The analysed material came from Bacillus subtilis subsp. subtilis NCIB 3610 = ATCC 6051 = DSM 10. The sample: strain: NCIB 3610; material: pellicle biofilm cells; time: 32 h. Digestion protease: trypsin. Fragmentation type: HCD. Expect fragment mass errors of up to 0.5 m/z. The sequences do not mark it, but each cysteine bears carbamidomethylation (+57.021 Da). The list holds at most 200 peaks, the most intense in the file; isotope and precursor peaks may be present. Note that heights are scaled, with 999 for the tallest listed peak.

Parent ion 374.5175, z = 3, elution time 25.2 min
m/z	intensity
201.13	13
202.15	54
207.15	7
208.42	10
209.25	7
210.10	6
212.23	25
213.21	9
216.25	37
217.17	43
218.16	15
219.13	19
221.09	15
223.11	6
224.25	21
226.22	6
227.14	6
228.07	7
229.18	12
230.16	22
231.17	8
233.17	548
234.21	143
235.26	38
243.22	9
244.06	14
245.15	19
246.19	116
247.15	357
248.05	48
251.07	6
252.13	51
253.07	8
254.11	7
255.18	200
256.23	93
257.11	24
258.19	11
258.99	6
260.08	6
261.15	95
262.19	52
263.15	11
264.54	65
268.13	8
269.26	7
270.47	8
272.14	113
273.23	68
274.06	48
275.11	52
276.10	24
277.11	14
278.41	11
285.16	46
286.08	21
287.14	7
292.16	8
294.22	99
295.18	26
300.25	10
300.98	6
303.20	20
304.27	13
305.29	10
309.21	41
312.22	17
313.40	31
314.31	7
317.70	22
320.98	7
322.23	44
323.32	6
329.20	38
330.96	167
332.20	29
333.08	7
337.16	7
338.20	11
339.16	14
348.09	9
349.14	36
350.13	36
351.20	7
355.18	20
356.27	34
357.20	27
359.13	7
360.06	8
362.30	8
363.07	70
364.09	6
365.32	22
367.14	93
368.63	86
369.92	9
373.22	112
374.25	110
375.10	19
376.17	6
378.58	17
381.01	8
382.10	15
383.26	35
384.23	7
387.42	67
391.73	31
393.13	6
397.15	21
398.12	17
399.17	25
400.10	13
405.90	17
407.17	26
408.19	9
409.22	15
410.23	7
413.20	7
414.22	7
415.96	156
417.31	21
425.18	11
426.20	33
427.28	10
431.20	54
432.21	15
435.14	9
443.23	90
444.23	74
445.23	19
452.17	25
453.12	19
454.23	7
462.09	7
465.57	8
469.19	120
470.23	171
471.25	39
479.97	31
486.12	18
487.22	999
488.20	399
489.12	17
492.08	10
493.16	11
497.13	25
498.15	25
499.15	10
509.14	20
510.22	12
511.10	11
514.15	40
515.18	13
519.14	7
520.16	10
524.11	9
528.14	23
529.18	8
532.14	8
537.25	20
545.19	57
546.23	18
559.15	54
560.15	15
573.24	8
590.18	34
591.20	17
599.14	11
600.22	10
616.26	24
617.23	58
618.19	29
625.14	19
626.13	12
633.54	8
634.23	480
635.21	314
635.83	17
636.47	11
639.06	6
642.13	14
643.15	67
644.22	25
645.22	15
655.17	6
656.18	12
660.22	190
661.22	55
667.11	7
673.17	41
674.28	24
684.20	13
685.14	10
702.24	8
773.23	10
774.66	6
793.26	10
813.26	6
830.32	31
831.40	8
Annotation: 294.22 is y2 +FK, 431.20 is y3 +H, 545.19 is y4 +N, 660.22 is y5 +D, 330.96 is y5++, 830.32 is y7 +GL, 415.96 is y7++, 349.14 is b3 +QYG, 368.63 is precursor-H2O+++, 432.21 is y3 isotope, 546.23 is y4 isotope, 661.22 is y5 isotope, 831.40 is y7 isotope
Rank 1: QYGLDNHFK
ID confidence: 0.99
PTMs: none
Precursor error: +0.5 ppm
Explained intensity: 11%
Cleavages seen: 6 of 8
Protein match: Xylose isomerase (xylA, P0CI80)
Position in protein: 262-270
Order taken from the database: Q1-Y2, F8-K9